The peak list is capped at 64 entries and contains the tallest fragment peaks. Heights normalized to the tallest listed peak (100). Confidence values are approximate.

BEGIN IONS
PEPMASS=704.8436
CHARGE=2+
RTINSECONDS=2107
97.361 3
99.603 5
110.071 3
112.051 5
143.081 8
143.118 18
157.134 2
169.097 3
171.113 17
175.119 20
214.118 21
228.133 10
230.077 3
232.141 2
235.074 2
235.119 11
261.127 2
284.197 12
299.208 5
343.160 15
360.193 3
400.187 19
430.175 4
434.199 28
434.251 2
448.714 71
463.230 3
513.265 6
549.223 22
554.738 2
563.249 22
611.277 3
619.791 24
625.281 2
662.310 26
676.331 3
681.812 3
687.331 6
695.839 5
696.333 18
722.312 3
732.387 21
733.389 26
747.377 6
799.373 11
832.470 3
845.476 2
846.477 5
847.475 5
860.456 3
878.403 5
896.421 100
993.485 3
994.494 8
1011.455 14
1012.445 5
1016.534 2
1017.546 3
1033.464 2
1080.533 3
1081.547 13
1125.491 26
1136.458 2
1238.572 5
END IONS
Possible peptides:
#1 GLINDPHLDGSDR | 99%
Monoisotopic mass: 1407.6743 Da; Mass error: -1.1 ppm; Matched intensity: 74%; Cleavages seen: 10 of 12; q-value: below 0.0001; Precursor neutral mass: 1407.673 Da; Order taken from the database: G10-D12
Fragment annotation: immonium H 110.071; a2 143.118; b2 171.113; y1 175.119; internal-IN 228.133; internal-ND 230.077; internal-PH 235.119; b3 284.197; internal-IND 343.160; y7^2 400.187; y4 434.199; y8^2 448.714; internal-DPHL 463.230; b5 513.265; y5 549.223; y10-NH3^2 554.738; y10^2 563.249; y11-NH3^2 611.277; y11^2 619.791; y6 662.310; y12^2 676.331; parent-H2O^2 695.839; parent-NH3^2 696.333; b7 747.377; y7 799.373; a8 832.470; b8 860.456; y8-H2O 878.403; y8 896.421; y9 1011.455; y10 1125.491; y11 1238.572

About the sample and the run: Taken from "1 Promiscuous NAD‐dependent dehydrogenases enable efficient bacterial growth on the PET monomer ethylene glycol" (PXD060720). The sample under study is from Paracoccus denitrificans SD1. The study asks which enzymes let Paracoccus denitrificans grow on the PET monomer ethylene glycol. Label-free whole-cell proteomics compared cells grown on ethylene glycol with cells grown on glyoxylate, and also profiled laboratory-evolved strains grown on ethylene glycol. Conditions of this sample: material: cells. Cleaved with trypsin. The instrument in this experiment was Orbitrap Exploris 480; ions were fragmented by HCD.